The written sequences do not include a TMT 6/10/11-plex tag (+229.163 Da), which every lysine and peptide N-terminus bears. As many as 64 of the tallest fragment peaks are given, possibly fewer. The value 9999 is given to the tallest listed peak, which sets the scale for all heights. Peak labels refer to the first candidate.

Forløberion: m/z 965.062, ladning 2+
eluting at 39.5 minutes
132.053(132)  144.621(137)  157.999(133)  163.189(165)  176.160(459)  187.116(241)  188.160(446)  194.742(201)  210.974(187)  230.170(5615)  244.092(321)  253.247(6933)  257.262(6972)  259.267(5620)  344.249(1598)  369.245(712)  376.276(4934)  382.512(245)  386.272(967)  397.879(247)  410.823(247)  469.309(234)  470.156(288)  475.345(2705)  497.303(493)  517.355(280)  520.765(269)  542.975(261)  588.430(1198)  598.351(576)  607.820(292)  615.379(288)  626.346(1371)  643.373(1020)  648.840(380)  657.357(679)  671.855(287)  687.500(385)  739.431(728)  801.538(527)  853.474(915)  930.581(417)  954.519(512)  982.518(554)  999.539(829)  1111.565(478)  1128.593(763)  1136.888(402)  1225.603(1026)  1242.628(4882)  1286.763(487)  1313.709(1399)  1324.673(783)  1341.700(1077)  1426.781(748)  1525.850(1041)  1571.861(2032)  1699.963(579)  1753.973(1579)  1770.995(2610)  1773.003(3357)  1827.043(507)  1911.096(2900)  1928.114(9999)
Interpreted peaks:
mz,ion
376.28,y1 +K
475.35,y2 +V
588.43,y3 +I
687.50,y4 +V
801.54,y5 +N
930.58,y6 +E
1286.76,y9 +INE
386.27,b1 +R
643.37,b3 +QE
999.54,b6 +INE
1128.59,b7 +E
1242.63,b8 +N
1341.70,b9 +V
1525.85,y11-H2O
497.30,b2-NH3
626.35,b3-NH3
739.43,b4-NH3
853.47,b5-NH3
982.52,b6-NH3
1111.57,b7-NH3
1225.60,b8-NH3
1324.67,b9-NH3
615.38,a3
1313.71,a9
230.17,intact tag
Interpretation: RQEINEENVIVK
Confidence: very strong
Theoretical neutral mass: 1928.1097 Da; Explained intensity: 39%; Precursor neutral mass: 1928.109 Da; Order not shown by the fragments: Q2-E3, I4-E6

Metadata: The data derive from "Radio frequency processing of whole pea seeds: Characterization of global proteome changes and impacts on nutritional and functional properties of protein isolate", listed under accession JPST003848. The sample was prepared from Lathyrus oleraceus subsp. oleraceus. Conditions of this sample: material: seed protein isolate. Digestion protease: trypsin. Which instrument? Q Exactive.